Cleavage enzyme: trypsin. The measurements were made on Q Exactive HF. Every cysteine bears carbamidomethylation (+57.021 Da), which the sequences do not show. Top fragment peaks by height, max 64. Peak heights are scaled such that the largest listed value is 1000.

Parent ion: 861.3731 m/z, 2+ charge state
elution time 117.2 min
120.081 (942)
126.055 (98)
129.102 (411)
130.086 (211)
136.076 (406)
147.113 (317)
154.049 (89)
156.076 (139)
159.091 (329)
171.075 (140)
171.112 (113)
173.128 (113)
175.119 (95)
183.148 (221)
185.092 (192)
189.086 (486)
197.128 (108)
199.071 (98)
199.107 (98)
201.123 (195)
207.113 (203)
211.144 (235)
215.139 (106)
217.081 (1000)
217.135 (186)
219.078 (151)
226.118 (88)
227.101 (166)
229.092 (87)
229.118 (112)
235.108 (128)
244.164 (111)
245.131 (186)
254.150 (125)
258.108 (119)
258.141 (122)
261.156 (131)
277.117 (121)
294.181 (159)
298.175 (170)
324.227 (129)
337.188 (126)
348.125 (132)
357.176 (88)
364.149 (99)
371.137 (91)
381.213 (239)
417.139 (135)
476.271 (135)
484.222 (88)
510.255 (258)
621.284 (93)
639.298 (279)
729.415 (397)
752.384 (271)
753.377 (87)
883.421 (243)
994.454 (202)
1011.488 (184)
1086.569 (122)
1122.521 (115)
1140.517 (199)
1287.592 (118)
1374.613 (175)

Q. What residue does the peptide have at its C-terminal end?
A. That is lysine (K).

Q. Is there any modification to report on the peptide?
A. The answer is no.

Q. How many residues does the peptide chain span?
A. It has 14 residues.

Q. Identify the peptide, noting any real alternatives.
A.
#1 SEMSFEQMLEESFK (very high, 99%)

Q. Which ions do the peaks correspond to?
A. 147.113 [y1], 294.181 [y2], 381.213 [y3], 510.255 [y4], 639.298 [y5], 752.384 [y6], 883.421 [y7], 1011.488 [y8], 1140.517 [y9], 1287.592 [y10], 1374.613 [y11], 217.081 [b2], 348.125 [b3], 129.102 [y1-H2O], 130.086 [y1-NH3], 621.284 [y5-H2O], 994.454 [y8-NH3], 1122.521 [y9-H2O], 199.071 [b2-H2O], 417.139 [b4-H2O], 189.086 [a2], 207.113 [internal SF-CO], 217.135 [internal ML-CO], 219.078 [internal MS], 235.108 [internal SF], 245.131 [internal ML], 258.108 [internal EQ], 277.117 [internal FE], 364.149 [internal SFE], 120.081 [imm(F)]

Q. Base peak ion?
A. m/z 217.081: b2, the first 2 residues (SE), charge 1+.